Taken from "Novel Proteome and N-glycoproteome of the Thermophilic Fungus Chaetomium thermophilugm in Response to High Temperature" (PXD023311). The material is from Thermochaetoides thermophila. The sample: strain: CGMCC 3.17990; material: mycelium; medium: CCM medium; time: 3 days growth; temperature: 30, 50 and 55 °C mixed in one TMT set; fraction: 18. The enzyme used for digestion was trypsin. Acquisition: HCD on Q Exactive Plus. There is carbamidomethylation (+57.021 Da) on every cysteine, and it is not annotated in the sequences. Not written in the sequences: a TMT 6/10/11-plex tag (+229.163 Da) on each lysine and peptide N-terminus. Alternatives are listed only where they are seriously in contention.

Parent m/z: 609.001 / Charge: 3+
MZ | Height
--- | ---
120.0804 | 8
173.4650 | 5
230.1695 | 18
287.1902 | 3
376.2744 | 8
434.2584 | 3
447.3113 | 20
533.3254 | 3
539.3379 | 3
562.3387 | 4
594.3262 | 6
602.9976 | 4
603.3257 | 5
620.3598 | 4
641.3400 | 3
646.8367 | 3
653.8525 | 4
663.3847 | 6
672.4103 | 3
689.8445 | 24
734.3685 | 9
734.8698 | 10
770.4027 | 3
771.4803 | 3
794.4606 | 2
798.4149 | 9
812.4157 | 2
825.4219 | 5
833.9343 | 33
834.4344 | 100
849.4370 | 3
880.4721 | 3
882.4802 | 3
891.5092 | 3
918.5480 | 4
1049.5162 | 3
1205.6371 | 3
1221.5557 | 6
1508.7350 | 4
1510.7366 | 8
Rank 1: not identified